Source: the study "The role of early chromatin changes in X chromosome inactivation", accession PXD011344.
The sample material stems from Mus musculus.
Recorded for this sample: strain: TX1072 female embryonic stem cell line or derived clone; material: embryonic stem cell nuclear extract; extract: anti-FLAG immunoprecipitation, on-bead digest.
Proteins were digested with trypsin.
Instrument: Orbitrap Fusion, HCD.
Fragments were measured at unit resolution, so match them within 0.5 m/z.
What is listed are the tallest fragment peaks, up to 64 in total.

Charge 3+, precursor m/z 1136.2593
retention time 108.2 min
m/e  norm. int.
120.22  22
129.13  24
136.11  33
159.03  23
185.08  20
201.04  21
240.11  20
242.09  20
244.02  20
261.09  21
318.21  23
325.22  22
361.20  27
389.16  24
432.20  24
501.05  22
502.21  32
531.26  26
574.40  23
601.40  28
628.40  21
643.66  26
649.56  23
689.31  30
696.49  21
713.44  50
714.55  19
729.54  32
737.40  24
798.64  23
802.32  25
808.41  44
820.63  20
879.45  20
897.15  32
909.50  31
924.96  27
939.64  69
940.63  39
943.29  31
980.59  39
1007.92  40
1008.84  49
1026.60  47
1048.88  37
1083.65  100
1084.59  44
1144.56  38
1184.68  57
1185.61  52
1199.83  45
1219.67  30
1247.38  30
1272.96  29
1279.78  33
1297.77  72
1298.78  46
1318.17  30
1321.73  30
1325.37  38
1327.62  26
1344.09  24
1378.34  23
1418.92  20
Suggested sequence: FLGAPNLPVYTVDCSSSGTSILTGSPIQVQNIK
How sure: high, 90%
Elemental formula: C151H244N38O49S
Monoisotopic mass: 3405.7490 Da
Precursor error: +2.1 ppm
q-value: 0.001
Organism: Mus musculus
Precursor neutral mass: 3405.756 Da
Peak annotations:
  1083.65 y10
  1297.77 y12
  939.64 y8
  1184.68 y11
  1185.61 y11 13C
  713.44 b7
  1026.60 y9
  1298.78 y12 13C
  1084.59 y10 13C
  940.63 y8 13C
  136.11 immonium Y
  1279.78 y12-H2O
  502.21 y4
  729.54 y6
  909.50 b9
  601.40 y5
  361.20 a4
  129.13 y1-H2O
  389.16 b4
  649.56 y12 2+
  318.21 b3
  261.09 b2
  714.55 b7 13C